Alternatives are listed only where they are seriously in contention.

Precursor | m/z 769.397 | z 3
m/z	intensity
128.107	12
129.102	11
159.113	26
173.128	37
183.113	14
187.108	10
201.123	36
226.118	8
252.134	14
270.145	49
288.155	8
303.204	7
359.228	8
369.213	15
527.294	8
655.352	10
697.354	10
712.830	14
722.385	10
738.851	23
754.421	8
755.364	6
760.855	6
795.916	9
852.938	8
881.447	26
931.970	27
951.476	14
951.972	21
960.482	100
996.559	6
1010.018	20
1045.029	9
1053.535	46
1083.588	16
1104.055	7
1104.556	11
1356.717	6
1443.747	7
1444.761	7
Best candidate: VTSVGTGNFSSSVSKVQ(deam)SHGVKI
Confidence: 90%
Modifications: deamidation on Q17; Formula: C99H164N28O35; Monoisotopic mass: 2305.1914 Da; Intensity explained: 74%; Cleavages seen: 12 of 22; Protein match: Ligand-dependent nuclear receptor-interacting factor 1 (LRIF1, Q5T3J3); Location: 120-142; Precursor neutral mass: 2305.169 Da; Order taken from the database: S11-V13, K15-I23
Annotation: {"a2": 173.128, "b2-H2O": 183.113, "b2": 201.123, "b3-H2O": 270.145, "b3": 288.155, "b4-H2O": 369.213, "y14^2+": 722.385, "y15^2+": 795.916, "y16^2+": 852.938, "y17^2+": 881.447, "y18^2+": 931.970, "y19-H2O^2+": 951.476, "y19-NH3^2+": 951.972, "y19^2+": 960.482, "y9": 996.559, "y20^2+": 1010.018, "y21-NH3^2+": 1045.029, "y21^2+": 1053.535, "y10": 1083.588, "y22^2+": 1104.055, "y22^2+ iso1": 1104.556, "y13": 1356.717, "y14": 1443.747, "y14 iso1": 1444.761}

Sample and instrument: The sample was sourced from Homo sapiens. The technique used to fragment the peptides was HCD.